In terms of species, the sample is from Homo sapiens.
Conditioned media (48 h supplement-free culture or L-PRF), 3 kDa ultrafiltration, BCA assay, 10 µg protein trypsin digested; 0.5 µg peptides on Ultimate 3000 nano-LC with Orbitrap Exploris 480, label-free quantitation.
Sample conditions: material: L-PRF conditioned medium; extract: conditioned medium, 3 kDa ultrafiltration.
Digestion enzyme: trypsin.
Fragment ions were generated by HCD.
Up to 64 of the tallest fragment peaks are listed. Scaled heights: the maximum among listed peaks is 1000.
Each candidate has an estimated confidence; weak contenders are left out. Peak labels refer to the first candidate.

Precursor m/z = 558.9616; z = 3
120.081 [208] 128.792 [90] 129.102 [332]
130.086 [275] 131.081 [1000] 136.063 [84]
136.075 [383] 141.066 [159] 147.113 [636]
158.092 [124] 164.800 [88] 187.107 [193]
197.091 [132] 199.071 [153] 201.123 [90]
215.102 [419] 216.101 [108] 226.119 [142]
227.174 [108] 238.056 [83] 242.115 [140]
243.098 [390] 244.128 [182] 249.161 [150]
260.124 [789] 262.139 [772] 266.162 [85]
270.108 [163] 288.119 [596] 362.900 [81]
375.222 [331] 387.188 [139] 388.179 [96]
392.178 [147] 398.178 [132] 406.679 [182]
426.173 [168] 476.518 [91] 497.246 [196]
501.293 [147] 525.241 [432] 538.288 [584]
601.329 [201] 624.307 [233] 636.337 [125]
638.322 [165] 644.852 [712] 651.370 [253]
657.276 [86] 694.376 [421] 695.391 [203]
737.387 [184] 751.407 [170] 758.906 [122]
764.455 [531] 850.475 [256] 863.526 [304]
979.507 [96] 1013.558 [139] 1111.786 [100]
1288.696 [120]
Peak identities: y1+ at 147.11, y2+ at 262.14, y3+ at 375.22, y4+ at 538.29, y5+ at 651.37, y6+ at 764.46, y7+ at 863.53, y10++ at 601.33, y11+ at 1288.70, y11++ at 644.85, y12++ at 694.38, y13++ at 758.91, b2+ at 288.12, b3+ at 387.19, b7++ at 406.68, y1-H2O+ at 129.10, y1-NH3+ at 130.09, y2-H2O+ at 244.13, y11-NH3++ at 636.34, b2-H2O+ at 270.11, b6-H2O+ at 657.28, a1+ at 131.08, a2+ at 260.12, internal VS at 187.11, internal LI at 227.17, internal SSNH at 426.17, immonium Y at 136.08
Putative peptide: (+57.02)-TEVSSNHVLIYLDK - 0.80
Precursor neutral mass: 1673.863 Da